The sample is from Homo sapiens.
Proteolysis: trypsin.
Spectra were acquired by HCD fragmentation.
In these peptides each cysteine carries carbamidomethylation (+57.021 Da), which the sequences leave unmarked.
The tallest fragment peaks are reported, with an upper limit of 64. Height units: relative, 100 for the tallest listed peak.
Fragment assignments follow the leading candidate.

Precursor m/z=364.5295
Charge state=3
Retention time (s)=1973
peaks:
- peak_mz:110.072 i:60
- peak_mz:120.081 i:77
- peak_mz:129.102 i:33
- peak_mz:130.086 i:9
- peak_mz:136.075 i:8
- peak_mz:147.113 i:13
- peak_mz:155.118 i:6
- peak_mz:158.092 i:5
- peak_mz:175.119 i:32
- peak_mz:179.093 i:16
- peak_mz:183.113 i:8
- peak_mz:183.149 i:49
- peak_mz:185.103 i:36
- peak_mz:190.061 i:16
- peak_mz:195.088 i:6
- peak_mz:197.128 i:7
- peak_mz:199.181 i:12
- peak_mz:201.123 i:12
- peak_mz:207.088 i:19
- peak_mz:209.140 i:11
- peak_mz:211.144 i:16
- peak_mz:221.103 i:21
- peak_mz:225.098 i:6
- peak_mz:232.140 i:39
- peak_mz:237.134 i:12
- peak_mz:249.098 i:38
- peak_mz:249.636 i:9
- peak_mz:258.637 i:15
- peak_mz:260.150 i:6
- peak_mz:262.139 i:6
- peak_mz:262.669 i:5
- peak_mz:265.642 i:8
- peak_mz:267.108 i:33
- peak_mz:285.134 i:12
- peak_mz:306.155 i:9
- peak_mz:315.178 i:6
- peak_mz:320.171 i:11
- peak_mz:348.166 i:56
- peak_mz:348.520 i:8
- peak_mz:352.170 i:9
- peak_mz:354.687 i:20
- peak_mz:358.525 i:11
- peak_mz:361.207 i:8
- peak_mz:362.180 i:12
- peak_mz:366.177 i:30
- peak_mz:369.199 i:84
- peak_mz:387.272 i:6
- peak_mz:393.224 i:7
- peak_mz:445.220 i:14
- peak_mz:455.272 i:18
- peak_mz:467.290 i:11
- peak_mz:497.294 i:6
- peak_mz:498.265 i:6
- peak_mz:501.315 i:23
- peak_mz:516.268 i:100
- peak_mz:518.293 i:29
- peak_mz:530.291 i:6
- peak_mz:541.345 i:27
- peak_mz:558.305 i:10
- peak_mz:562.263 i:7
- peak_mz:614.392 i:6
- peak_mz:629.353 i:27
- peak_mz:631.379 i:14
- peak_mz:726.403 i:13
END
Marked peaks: 175.119 -> y1 | 232.140 -> y2 | 369.199 -> y3 | 185.103 -> y3^2 | 516.268 -> y4 | 258.637 -> y4^2 | 629.353 -> y5 | 315.178 -> y5^2 | 726.403 -> y6 | 267.108 -> b2 | 366.177 -> b3 | 158.092 -> y1-NH3 | 352.170 -> y3-NH3 | 249.098 -> b2-H2O | 348.166 -> b3-H2O | 445.220 -> b4-H2O | 558.305 -> b5-H2O | 358.525 -> prec-H2O^3 | 183.149 -> int(PI-CO) | 195.088 -> int(HG) | 197.128 -> int(VP) | 209.140 -> int(HV-CO) | 211.144 -> int(PI) | 237.134 -> int(HV) | 285.134 -> int(FH) | 110.072 -> imm H | 120.081 -> imm F
Proposed peptides: {"(ac)-SHVPIFHGR": 0.99}
Molecular formula: C50H74N16O12; Calculated mass: 1090.5672 Da; Mass error: -0.5 ppm; Explained intensity: 64%; Backbone bonds with an ion: 7 of 8; Observed mass: 1090.567 Da; Order taken from the database: S1-H2